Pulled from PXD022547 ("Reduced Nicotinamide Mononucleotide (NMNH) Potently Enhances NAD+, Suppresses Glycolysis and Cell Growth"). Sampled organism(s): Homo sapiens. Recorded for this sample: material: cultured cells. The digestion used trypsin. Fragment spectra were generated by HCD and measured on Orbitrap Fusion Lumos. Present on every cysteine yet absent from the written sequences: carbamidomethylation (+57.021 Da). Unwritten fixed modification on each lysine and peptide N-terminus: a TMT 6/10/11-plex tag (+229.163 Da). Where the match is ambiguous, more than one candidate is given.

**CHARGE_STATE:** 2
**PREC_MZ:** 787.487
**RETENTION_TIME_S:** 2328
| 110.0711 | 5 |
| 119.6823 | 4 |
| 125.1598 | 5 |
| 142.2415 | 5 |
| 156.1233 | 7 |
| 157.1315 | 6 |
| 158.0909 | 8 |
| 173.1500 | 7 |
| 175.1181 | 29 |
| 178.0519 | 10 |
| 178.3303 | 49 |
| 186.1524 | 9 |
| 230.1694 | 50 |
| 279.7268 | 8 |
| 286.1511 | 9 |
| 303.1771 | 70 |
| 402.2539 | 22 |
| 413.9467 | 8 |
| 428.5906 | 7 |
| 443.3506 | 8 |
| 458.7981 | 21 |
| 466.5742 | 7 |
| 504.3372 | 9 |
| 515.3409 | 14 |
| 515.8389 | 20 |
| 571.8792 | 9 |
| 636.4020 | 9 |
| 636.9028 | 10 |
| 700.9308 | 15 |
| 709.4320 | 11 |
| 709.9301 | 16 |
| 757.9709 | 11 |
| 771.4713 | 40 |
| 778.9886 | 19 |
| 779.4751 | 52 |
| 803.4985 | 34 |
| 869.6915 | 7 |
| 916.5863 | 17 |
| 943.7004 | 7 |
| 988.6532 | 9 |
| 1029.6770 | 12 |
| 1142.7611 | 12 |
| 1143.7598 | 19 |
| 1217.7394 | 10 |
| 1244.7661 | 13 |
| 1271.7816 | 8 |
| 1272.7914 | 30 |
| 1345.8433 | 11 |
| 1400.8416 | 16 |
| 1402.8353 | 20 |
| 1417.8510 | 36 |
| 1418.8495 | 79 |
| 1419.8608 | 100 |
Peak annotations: y1-17 = 158.0909, y1 = 175.1181, whole tag = 230.1694, y2-17 = 286.1511, y2 = 303.1771, b4(2+) = 458.7981, b5(2+) = 515.3409, b6(2+) = 571.8792, b7(2+) = 636.4020, b7(2+) M+1 = 636.9028, y6 = 771.4713, p-17(2+) = 778.9886, b3 = 803.4985, b4 = 916.5863, b5 = 1029.6770, b6 = 1142.7611, b7 = 1271.7816
Best hit: TKDLIIEQR
P(correct): 99%
Alternative assignments: none found
Mods: only the fixed ones
Elemental formula: C64[13C]8H126N16[15N]2O20
Calculated monoisotopic mass: 1572.9605 Da
Cleavages seen: 6 of 8
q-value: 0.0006
Protein match: Vigilin (HDLBP, Q00341)
Protein positions: 509-517
Species: Homo sapiens
Neutral mass: 1572.959 Da
Order not shown by the fragments: T1-D3